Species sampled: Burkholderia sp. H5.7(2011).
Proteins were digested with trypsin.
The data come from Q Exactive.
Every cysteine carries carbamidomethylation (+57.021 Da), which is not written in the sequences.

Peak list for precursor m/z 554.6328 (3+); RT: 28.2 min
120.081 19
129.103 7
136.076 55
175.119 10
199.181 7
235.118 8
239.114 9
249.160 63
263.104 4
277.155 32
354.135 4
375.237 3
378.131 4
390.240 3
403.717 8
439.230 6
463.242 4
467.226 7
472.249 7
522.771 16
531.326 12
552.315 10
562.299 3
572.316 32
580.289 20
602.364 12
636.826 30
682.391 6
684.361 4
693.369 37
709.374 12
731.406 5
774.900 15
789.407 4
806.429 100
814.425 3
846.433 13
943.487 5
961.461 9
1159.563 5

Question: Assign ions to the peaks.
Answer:
| m/z | ion |
|---|---|
| 136.076 | imm(Y) |
| 175.119 | y1 |
| 249.160 | a2 |
| 277.155 | b2 |
| 390.240 | b3 |
| 522.771 | y9^2 |
| 636.826 | y11^2 |
| 684.361 | y12-H2O^2 |
| 693.369 | y12^2 |
| 774.900 | y13^2 |
| 789.407 | y6 |

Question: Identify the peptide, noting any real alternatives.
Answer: LYLEVAPSGGKWWR (99%)

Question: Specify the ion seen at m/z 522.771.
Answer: The m/z 522.771 peak is y9^2, meaning the last 9 residues (APSGGKWWR), charge 2+.